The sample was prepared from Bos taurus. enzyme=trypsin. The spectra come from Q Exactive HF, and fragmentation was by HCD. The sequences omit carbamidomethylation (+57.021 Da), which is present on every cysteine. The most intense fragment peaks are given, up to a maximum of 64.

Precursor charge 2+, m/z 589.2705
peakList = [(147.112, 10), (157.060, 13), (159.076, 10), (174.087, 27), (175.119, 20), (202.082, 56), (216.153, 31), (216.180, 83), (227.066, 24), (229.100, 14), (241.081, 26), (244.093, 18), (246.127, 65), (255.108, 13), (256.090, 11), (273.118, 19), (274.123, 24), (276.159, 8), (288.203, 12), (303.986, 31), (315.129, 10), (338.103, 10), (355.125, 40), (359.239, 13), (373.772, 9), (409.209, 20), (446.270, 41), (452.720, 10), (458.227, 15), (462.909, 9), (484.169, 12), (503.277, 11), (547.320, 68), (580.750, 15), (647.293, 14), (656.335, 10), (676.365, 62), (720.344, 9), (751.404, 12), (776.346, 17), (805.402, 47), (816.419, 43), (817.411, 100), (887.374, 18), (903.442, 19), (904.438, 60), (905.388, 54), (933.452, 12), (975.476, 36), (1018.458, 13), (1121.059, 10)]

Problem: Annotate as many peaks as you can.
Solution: {"175.119": "y1", "288.203": "y2", "359.239": "y3", "446.270": "y4", "547.320": "y5", "676.365": "y6", "805.402": "y7", "933.452": "y8", "458.227": "y8-18(2+)", "227.066": "b2-18", "355.125": "b3-18", "484.169": "b4-18", "580.750": "prec-17(2+)"}

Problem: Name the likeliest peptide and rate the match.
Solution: EDQEETSAIR
Conf.: 99%
Close rivals: none in contention

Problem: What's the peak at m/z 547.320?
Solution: The peak at m/z 547.320 is assigned to y5, which represents the last 5 residues (TSAIR), charge 1+.